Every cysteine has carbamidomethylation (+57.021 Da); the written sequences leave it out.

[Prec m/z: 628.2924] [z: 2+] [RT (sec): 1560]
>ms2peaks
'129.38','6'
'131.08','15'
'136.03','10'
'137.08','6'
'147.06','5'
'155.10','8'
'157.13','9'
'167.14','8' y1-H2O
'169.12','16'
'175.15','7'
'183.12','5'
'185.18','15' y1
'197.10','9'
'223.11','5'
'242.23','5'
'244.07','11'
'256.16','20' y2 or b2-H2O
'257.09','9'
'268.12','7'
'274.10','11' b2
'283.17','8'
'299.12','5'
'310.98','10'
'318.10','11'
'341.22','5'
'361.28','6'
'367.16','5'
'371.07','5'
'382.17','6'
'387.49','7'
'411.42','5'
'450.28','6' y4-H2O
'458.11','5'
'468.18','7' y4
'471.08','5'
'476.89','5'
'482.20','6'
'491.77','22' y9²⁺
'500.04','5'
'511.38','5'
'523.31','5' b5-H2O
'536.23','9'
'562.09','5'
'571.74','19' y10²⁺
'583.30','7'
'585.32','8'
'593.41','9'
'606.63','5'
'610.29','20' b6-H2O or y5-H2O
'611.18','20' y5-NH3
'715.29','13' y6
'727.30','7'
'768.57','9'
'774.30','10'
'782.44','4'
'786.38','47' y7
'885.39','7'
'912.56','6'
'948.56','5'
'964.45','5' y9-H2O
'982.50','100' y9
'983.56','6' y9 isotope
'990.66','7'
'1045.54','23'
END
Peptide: LCPVASCPDAR(+10.01) (prob. 99%)
Calculated monoisotopic mass: 1254.5724 Da
Precursor error: -1.8 ppm
Explained intensity: 48%
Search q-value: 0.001
Protein: Leucine-rich repeat and WD repeat-containing protein 1 (LRWD1, Q9UFC0)
Protein positions: 448-458
Organism: Homo sapiens
Measured neutral mass: 1254.570 Da
Stretches of unproven order: P3-V4, S6-C7, P8-A10

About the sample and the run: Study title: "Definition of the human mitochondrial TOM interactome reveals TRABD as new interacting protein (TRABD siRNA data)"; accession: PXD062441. The biological source of the sample is Homo sapiens. Experimental condition: strain: HEK293 Flp-In T-REx; material: whole cell lysate; medium: SILAC DMEM high glucose with 10% dialyzed FBS; time: 72 h after siRNA transfection; silac mix: TRABD siRNA versus non-targeting siRNA. Peptides were generated by digestion with trypsin. Spectra from Orbitrap Ascend, fragmentation method HCD. Fragment tolerance: 0.5 m/z.